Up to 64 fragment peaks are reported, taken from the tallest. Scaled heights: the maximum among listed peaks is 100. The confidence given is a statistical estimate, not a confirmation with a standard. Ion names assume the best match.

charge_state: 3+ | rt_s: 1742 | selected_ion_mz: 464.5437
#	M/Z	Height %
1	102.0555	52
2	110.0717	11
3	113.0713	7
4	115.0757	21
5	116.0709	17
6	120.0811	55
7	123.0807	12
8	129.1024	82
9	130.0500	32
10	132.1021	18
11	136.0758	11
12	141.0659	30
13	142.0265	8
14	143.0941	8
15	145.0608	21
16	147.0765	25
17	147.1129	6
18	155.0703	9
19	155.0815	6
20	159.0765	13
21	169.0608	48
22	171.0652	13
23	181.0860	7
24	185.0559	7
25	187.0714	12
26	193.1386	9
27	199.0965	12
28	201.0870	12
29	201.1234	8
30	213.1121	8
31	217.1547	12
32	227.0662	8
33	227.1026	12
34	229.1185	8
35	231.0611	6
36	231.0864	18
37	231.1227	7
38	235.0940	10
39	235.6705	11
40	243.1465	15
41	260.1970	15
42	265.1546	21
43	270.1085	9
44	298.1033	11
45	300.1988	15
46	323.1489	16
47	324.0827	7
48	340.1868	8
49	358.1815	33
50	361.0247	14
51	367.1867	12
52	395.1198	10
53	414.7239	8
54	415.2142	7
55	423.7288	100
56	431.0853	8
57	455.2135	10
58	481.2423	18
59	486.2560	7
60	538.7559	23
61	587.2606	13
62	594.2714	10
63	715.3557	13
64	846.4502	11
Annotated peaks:
y1 +L: 132.1021
y2 +K: 260.1970
y7: 846.4502
y7²⁺: 423.7288
y8²⁺ +D: 481.2423
y9²⁺ +D: 538.7559
b2 +EG: 187.0714
y4-NH3²⁺: 231.1227
y7-H2O²⁺: 414.7239
y7-NH3²⁺: 415.2142
y10-H2O²⁺: 594.2714
b2-H2O: 169.0608
b3-H2O: 298.1033
a1: 102.0555
a2: 159.0765
int PDRSM: 587.2606
int PDRSMK: 715.3557
Proposed sequence: EGEDDPDRSMKL
Estimated probability: 99%
Modified residues: none | Precursor error: +4.2 ppm | Bonds covered: 6 of 11 | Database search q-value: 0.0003 | Organism: Mus musculus | Precursor neutral mass: 1390.609 Da | Order taken from the database: E1-G2, P6-M10

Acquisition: organism=Mus musculus. Experimental condition: material: brain; strain: C57BL/KS; genotype: Lepr db/+; health: lean control; time: age 15 weeks. The samples were not digested with a protease. Acquired with HCD fragmentation.